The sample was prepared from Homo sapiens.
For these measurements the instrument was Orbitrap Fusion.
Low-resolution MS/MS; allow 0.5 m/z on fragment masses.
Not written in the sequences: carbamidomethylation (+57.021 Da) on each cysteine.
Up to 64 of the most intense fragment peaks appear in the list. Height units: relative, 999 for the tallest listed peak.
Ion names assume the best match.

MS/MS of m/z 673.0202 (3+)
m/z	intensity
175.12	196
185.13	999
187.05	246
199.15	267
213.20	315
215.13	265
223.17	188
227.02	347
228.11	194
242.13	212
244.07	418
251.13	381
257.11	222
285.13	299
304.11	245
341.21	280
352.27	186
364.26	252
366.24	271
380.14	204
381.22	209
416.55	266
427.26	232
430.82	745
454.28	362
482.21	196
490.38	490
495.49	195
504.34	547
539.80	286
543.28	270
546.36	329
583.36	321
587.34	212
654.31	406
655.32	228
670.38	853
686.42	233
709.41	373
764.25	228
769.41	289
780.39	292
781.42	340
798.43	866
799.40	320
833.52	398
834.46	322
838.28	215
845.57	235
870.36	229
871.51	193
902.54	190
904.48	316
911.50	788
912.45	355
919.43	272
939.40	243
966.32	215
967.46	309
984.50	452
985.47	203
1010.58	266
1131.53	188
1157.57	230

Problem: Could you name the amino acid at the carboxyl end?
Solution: Residue: arginine (R).

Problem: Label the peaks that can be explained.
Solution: 185.13 is y(1); 341.21 is y(3); 454.28 is y(4); 583.36 is y(5); 670.38 is y(6); 798.43 is y(7); 911.50 is y(8); 1010.58 is y(9); 1157.57 is y(10); 244.07 is b(2); 366.24 is b(6)(2+); 430.82 is b(7)(2+); 504.34 is b(8)(2+); 780.39 is y(7)-H2O; 781.42 is y(7)-NH3; 227.02 is b(2)-NH3; 799.40 is y(7) 13C; 912.45 is y(8) 13C

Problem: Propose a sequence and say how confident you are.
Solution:
1. DQDK[+8.0142]VHEFVLQSELGVR[+10.0083]: 99%

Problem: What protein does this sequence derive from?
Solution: Leucine--tRNA ligase, mitochondrial (LARS2, Q15031), residues 862 to 878.